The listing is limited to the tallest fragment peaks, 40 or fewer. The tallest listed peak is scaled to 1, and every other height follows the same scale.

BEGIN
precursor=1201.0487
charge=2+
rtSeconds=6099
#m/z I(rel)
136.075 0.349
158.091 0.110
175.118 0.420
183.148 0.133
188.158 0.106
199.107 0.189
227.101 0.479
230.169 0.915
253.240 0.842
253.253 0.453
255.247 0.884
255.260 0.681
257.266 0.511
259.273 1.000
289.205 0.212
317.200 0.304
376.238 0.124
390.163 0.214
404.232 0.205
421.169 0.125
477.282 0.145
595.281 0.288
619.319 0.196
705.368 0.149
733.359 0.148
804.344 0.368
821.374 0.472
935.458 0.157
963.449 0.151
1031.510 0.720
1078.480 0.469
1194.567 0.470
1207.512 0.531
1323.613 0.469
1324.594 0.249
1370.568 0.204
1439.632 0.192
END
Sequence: [TMT6plex]-SSTNNTEDEYPLPEYQER
Reliability: secure, 99%
Modified residues: a TMT 6/10/11-plex tag on the N-terminus
Precursor error: -3.8 ppm
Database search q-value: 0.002
Source protein: Succinate dehydrogenase assembly factor 2, mitochondrial (MGAL_10B031588, A0A8B6D539)
Residues: 33-50
Species: Mytilus galloprovincialis
Measured neutral mass: 2400.083 Da
Cleavage: one end was not made by the enzyme
Order taken from the database: T3-N4, T6-E7, P11-L12, P13-E14, Y15-E17
Marked peaks:
mz,ion
136.08,imm(Y)
158.09,y1-NH3
175.12,y1
199.11,internal PE-CO
227.10,internal PE
230.17,cleaved tag
289.21,a1
317.20,b1
376.24,a2
390.16,internal EYP
404.23,b2
421.17,internal EYQ
477.28,a3
595.28,y4
619.32,b4
705.37,a5
733.36,b5
804.34,y6-NH3
821.37,y6
935.46,a7
963.45,b7
1031.51,y8
1078.48,b8
1194.57,y9
1207.51,b9
1323.61,y10
1370.57,b10

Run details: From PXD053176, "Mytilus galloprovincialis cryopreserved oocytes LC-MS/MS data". Species sampled: Mytilus galloprovincialis. The peptides result from digestion with trypsin. Tandem mass spectra were obtained on LTQ Orbitrap Elite.